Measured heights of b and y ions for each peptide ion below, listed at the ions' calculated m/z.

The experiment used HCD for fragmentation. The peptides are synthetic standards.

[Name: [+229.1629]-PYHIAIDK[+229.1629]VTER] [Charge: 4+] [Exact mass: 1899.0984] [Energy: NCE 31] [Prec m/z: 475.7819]
#ProductMz	norm. int.	Annotation
175.119	0.06	y1
314.176	0.42	b3(2+)
370.718	0.11	b4(2+)
405.209	0.01	y3
406.237	0.09	b5(2+)
431.271	0.12	y5(2+)
466.283	0.02	b8(3+)
470.947	0.03	y10(3+)
488.785	0.13	y6(2+)
490.286	0.35	b2
499.306	0.01	b9(3+)
504.278	0.01	y4
520.292	0.01	b7(2+)
545.327	0.33	y7(2+)
580.845	1.00	y8(2+)
627.345	0.32	b3
637.388	0.28	y9(2+)
705.917	0.01	y10(2+)

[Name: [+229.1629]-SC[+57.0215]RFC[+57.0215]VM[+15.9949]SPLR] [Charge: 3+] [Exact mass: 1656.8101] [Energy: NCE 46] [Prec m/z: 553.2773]
#ProductMz	norm. int.	Annotation
175.119	1.00	y1
193.132	0.02	y3(2+)
288.203	0.05	y2
317.171	0.22	b3(2+)
317.202	0.11	b1
385.256	0.36	y3
390.705	0.06	b4(2+)
470.720	0.28	b5(2+)
472.288	0.19	y4
477.233	0.19	b2
520.254	0.18	b6(2+)
591.300	0.39	y9(2+)
593.772	0.05	b7(2+)
619.323	0.02	y5
633.334	0.01	b3
780.402	0.03	b4
940.433	0.03	b5
1039.501	0.03	b6
1181.592	0.04	y9

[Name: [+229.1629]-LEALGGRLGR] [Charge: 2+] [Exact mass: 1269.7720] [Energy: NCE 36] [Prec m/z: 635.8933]
#ProductMz	norm. int.	Annotation
175.119	0.24	y1
232.140	0.04	y2
343.254	0.20	b1
345.224	0.06	y3
463.785	0.10	b7(2+)
472.297	0.24	b2
520.327	0.03	b8(2+)
543.334	0.14	b3
548.837	0.13	b9(2+)
558.347	1.00	y5
656.418	0.13	b4
713.440	0.05	b5
728.453	0.04	y7
799.490	0.15	y8
926.562	0.04	b7
928.532	0.11	y9

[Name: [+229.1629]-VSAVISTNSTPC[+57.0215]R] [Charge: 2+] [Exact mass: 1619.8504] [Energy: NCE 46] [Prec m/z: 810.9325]
#ProductMz	norm. int.	Annotation
175.119	0.45	y1
329.239	0.48	b1
335.150	0.04	y2
416.271	0.69	b2
432.202	0.34	y3
487.308	1.00	b3
533.250	0.07	y4
586.376	0.94	b4
620.282	0.06	y5
699.460	0.25	b5
734.325	0.05	y6
786.492	0.11	b6
835.373	0.04	y7
922.405	0.06	y8
1001.583	0.01	b8
1035.489	0.04	y9
1134.557	0.02	y10
1205.594	0.03	y11
1292.626	0.04	y12

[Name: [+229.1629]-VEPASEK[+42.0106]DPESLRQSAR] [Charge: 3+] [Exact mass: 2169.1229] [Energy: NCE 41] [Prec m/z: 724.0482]
#ProductMz	norm. int.	Annotation
175.119	0.24	y1
246.156	0.03	y2
309.178	0.01	y5(2+)
329.239	0.21	b1
333.188	0.03	y3
365.720	0.01	y6(2+)
409.236	0.16	y7(2+)
458.281	0.39	b2
461.247	0.07	y4
473.757	0.01	y8(2+)
522.283	1.00	y9(2+)
626.371	0.09	b4
664.849	0.01	y11(2+)
713.403	0.09	b5
817.464	0.01	y7
842.446	0.09	b6
856.932	0.02	y15(2+)
1012.551	0.01	b7
1043.559	0.07	y9
1127.578	0.09	b8

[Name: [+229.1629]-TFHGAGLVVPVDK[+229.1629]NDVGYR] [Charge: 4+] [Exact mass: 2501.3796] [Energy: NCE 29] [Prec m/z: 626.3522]
#ProductMz	norm. int.	Annotation
175.119	0.05	y1
308.176	0.16	b3(2+)
336.687	0.24	b4(2+)
372.206	0.18	b5(2+)
400.716	0.63	b6(2+)
457.258	0.45	b7(2+)
464.588	0.08	y10(3+)
478.286	0.13	b2
494.272	0.13	y4
506.793	0.29	b8(2+)
540.804	0.13	y7(2+)
556.327	0.08	b9(2+)
587.335	0.03	y14(3+)
598.317	0.08	y8(2+)
615.345	0.05	b3
647.851	0.03	y9(2+)
672.367	0.05	b4
696.378	1.00	y10(2+)
743.404	0.05	b5
745.912	0.34	y11(2+)
795.446	0.26	y12(2+)
800.425	0.05	b6
851.988	0.03	y13(2+)
880.499	0.16	y14(2+)
913.509	0.05	b7
916.017	0.03	y15(2+)
944.528	0.05	y16(2+)
1012.578	0.05	b8
1111.646	0.03	b9
1391.748	0.05	y10

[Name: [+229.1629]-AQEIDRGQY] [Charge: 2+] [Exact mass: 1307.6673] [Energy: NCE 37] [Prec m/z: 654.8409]
#ProductMz	norm. int.	Annotation
182.081	0.11	y1
301.207	0.40	b1
310.140	0.04	y2
367.161	0.02	y3
429.266	0.32	b2
471.764	0.36	b6(2+)
500.275	0.12	b7(2+)
523.262	0.81	y4
558.308	1.00	b3
564.304	0.25	b8(2+)
638.289	0.13	y5
671.393	0.51	b4
751.373	0.32	y6
786.419	0.98	b5
880.416	0.21	y7
999.542	0.05	b7
1008.474	0.31	y8

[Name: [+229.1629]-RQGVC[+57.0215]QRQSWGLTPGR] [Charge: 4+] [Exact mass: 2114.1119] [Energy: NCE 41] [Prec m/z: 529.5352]
#ProductMz	norm. int.	Annotation
165.100	0.17	y3(2+)
175.119	0.66	y1
193.639	0.10	b1(2+)
215.624	0.04	y4(2+)
232.140	0.14	y2
257.669	0.02	b2(2+)
286.179	0.06	b3(2+)
329.193	1.00	y3
335.714	0.06	b4(2+)
372.208	0.12	b7(3+)
386.271	0.12	b1
386.544	0.02	y10(3+)
414.894	0.03	b8(3+)
415.729	0.12	b5(2+)
430.241	0.42	y4
443.905	0.06	b9(3+)
479.758	0.17	b6(2+)
505.932	0.05	b10(3+)
515.597	0.11	y13(3+)
524.939	0.36	b11(3+)
543.325	0.21	y5
557.809	0.24	b7(2+)
562.633	0.11	b12(3+)
579.312	0.04	y10(2+)
596.316	0.08	b13(3+)
600.346	0.76	y6
621.838	0.04	b8(2+)
643.342	0.25	y11(2+)
647.674	0.04	b15(3+)
665.354	0.05	b9(2+)
670.420	0.03	b4
723.357	0.15	y12(2+)
758.394	0.06	b10(2+)
772.891	0.21	y13(2+)
786.426	0.21	y7
786.904	0.41	b11(2+)
801.402	0.11	y14(2+)
830.450	0.13	b5
843.446	0.11	b12(2+)
865.431	0.07	y15(2+)
873.458	0.13	y8
893.970	0.03	b13(2+)
958.509	0.05	b6
1001.516	0.07	y9

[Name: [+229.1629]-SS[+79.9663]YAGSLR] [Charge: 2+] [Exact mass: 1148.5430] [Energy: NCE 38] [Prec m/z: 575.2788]
#ProductMz	norm. int.	Annotation
175.119	1.00	y1
288.203	0.05	y2
317.202	0.08	b1
432.257	0.07	y4
503.294	0.06	y5
666.357	0.09	y6
775.323	0.05	b5

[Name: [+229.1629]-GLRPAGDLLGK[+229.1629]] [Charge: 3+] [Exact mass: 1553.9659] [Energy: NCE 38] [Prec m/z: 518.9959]
#ProductMz	norm. int.	Annotation
273.694	0.02	y3(2+)
278.692	0.10	b3(2+)
287.192	0.02	b1
362.737	0.01	b5(2+)
376.276	0.08	y1
391.248	0.01	b6(2+)
433.297	0.53	y2
448.761	1.00	b7(2+)
500.305	0.02	y8(2+)
505.303	0.09	b8(2+)
546.381	0.27	y3
556.377	0.03	b3
561.845	0.07	b9(2+)
590.356	0.03	b10(2+)
659.465	0.29	y4
774.492	0.02	y5
831.514	0.03	y6
896.515	0.05	b7
902.551	0.01	y7
999.604	0.05	y8
1009.599	0.02	b8
1122.683	0.01	b9